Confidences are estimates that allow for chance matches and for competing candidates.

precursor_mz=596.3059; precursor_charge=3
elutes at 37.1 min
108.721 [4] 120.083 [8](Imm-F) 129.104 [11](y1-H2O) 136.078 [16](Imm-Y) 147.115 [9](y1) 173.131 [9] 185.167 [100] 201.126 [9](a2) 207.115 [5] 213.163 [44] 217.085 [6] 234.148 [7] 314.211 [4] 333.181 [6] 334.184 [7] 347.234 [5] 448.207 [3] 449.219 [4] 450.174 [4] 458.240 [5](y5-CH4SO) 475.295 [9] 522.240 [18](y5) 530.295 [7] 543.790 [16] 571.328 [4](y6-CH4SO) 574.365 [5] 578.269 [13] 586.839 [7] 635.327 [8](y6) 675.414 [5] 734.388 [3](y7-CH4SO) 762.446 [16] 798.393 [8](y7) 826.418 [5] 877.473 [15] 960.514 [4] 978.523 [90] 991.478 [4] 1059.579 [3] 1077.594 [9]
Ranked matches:
  LDKFQGQTAYLGGM(+15.99)NK | 90%
Mods: oxidation on M14
Formula: C78H123N21O25S
Calculated mass: 1785.8720 Da
Precursor error: +13.4 ppm
Matched intensity: 19%
Bond coverage: 4 of 15
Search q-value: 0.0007
Protein's organism: Carnobacterium maltaromaticum

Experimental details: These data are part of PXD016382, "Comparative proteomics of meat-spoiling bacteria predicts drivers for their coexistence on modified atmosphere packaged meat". Recorded for this sample: material: bacterial cells; medium: meat simulation medium; time: exponential growth phase. For digestion, trypsin was used. MS instrument: Q Exactive HF-X | fragmentation: HCD.